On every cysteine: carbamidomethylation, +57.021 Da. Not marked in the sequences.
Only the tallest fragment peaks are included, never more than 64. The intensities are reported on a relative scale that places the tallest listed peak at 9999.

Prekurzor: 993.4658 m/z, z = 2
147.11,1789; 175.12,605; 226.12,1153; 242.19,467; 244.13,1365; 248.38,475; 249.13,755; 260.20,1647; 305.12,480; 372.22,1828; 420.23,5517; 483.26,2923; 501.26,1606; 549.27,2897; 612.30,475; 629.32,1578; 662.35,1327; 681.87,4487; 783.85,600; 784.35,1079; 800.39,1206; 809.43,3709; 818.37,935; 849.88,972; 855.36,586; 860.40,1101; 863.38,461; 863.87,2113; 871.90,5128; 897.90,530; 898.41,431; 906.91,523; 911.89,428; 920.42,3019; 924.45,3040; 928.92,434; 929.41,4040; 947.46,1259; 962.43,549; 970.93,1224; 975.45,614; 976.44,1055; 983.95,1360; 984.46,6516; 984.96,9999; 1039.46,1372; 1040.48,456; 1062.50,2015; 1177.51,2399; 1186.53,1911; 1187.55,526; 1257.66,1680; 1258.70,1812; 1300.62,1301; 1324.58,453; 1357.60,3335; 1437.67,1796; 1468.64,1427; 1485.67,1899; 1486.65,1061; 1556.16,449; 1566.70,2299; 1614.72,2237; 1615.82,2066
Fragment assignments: 147.11 [y_1], 260.20 [y_2], 420.23 [y_3], 549.27 [y_4], 662.35 [y_5], 809.43 [y_6], 924.45 [y_7], 1039.46 [y_8], 1186.53 [y_9], 1357.60 [y_11], 1485.67 [y_12], 1614.72 [y_13], 871.90 [y_14 2+], 929.41 [y_15 2+], 244.13 [b_2], 372.22 [b_3], 501.26 [b_4], 629.32 [b_5], 800.39 [b_7], 947.46 [b_8], 1062.50 [b_9], 1177.51 [b_10], 1324.58 [b_11], 1437.67 [b_12], 1566.70 [b_13], 783.85 [b_13 2+], 863.87 [b_14 2+], 920.42 [b_15 2+], 242.19 [y_2-H2O], 1468.64 [y_12-NH3], 863.38 [y_14-NH3 2+], 226.12 [b_2-H2O], 483.26 [b_4-H2O], 612.30 [b_5-NH3], 855.36 [b_14-NH3 2+], 911.89 [b_15-NH3 2+], 984.46 [precursor-H2O 2+], 984.96 [precursor-NH3 2+], 784.35 [b_13 2+ isotope]
Likeliest peptide: KDKEQGNFDDFLECLK
Estimated confidence: high
Could also be: none close
Mods: only the fixed ones
Error: -1.5 ppm
Intensity explained: 77%
Cleavages seen: 14 of 15
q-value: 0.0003
From protein: Myosin light chain alkali (PSYICH_LOCUS12988, A0A9P0GK47)
Location: 76-91
Protein's organism: Psylliodes chrysocephalus
Measured neutral mass: 1984.917 Da

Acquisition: Material from Psylliodes chrysocephalus was analysed. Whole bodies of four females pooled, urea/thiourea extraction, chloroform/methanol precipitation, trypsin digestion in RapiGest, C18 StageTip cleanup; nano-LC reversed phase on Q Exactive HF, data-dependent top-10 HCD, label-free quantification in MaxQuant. Experimental condition: material: whole body, adult females (pool of 4). Enzyme used for proteolysis: trypsin. Fragmentation used: HCD.